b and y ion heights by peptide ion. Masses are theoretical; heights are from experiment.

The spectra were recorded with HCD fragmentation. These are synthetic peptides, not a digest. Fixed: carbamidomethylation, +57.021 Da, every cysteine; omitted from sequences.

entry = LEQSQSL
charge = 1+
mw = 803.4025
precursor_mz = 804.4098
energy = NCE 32
#Peak m/z;RelativeIntensity;Annotation
673.315;100;b6
586.283;170;b5
562.283;160;y5
458.225;420;b4
434.225;100;y4
371.193;999;b3
347.193;270;y3
243.134;999;b2
219.134;180;y2
132.102;160;y1

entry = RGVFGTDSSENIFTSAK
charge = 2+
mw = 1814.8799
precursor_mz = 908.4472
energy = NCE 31
#Peak m/z;RelativeIntensity;Annotation
1410.665;500;b13
1263.596;749;b12
1150.512;999;b11
1036.469;500;b10
733.363;749;b7
632.302;749;b12 2+
575.760;749;b11 2+
553.298;500;y5
406.230;749;y4
305.182;500;y3
218.150;500;y2
147.113;500;y1

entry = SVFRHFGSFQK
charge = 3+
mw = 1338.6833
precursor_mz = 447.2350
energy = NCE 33
#Peak m/z;RelativeIntensity;Annotation
1065.526;60;b9
918.458;170;b8
850.421;110;y7
831.426;120;b7
774.405;80;b6
713.362;160;y6
627.336;889;b5
626.833;110;y10 2+
577.299;999;y9 2+
566.293;569;y5
533.267;160;b9 2+
509.272;110;y4
503.764;110;y8 2+
490.277;589;b4
459.733;599;b8 2+
425.714;60;y7 2+
422.240;180;y3
416.217;500;b7 2+
387.706;80;b6 2+
314.172;160;b5 2+
275.171;190;y2
187.108;370;b2
147.113;929;y1

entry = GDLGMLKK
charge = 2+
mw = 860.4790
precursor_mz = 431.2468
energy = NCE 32
#Peak m/z;RelativeIntensity;Annotation
689.438;230;y6
576.354;999;y5
519.332;150;y4
474.202;30;b5
402.736;70;y7 2+
388.292;150;y3
345.223;270;y6 2+
343.161;40;b4
288.681;20;y5 2+
286.140;50;b3
275.208;220;y2
173.056;130;b2
147.113;150;y1

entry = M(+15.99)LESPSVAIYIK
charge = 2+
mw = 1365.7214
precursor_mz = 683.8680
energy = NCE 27
#Peak m/z;RelativeIntensity;Annotation
1219.693;110;y11
1106.609;979;y10
977.567;999;y9
944.476;50;b9
890.535;879;y8
793.482;60;y7
760.355;30;b7
706.450;40;y6
607.381;130;y5
536.344;80;y4
489.287;10;y9 2+
477.201;210;b4
445.771;90;y8 2+
423.260;260;y3
390.169;529;b3
261.127;759;b2
260.197;70;y2
147.113;80;y1

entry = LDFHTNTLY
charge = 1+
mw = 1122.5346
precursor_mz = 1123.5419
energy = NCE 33
#Peak m/z;RelativeIntensity;Annotation
1010.458;70;y8
942.468;310;b8
895.431;260;y7
829.384;599;b7
748.362;260;y6
728.336;400;b6
614.293;969;b5
513.246;999;b4
295.165;40;y2
229.118;30;b2